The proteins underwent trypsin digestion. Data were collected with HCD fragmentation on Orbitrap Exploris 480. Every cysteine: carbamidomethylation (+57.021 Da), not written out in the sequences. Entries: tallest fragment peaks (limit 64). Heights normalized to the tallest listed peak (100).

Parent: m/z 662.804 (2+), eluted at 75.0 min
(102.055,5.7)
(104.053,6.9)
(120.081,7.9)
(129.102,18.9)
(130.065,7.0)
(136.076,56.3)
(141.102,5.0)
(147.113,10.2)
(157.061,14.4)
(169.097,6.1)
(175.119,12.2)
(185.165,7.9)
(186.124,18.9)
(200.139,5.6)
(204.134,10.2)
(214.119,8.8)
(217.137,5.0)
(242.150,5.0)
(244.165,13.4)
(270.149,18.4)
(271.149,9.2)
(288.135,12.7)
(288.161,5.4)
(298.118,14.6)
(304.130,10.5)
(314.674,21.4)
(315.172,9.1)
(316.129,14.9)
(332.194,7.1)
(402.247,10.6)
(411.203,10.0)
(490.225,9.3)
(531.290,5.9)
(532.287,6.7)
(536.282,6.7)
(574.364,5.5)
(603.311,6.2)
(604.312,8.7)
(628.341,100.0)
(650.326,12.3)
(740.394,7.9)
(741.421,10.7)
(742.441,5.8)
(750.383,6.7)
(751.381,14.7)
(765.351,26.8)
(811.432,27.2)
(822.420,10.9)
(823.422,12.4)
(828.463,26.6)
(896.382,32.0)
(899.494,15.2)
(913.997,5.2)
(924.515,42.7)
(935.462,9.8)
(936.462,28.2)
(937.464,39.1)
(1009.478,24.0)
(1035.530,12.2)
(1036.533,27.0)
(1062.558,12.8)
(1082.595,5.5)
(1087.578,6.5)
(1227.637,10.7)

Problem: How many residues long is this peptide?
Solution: Its length is 11 residues.

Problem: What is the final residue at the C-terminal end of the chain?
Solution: K = lysine.

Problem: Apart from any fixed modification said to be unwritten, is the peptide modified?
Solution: No modifications to list.

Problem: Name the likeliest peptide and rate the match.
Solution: EWLMDNGFQGK
Match probability: 99%
Alternatives: -

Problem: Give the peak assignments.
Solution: 102.055: a1; 104.053: immonium M; 120.081: immonium F; 129.102: y1-18; 147.113: y1; 186.124: y2-18; 204.134: y2; 288.135: a2; 298.118: b2-18; 316.129: b2; 332.194: y3; 411.203: b3-18; 536.282: y5; 650.326: y6; 765.351: y7; 1009.478: y9
Looks chimeric with: KLSPENAAIYASLPEGVAR/3 at m/z 662.69, with 175.119: y1; 402.247: y4; 531.290: y5; 628.341: y6; 740.394: b7; 741.421: y7; 811.432: b8; 828.463: y8; 899.494: y9; 924.515: b9; 1062.558: y10; 1087.578: b10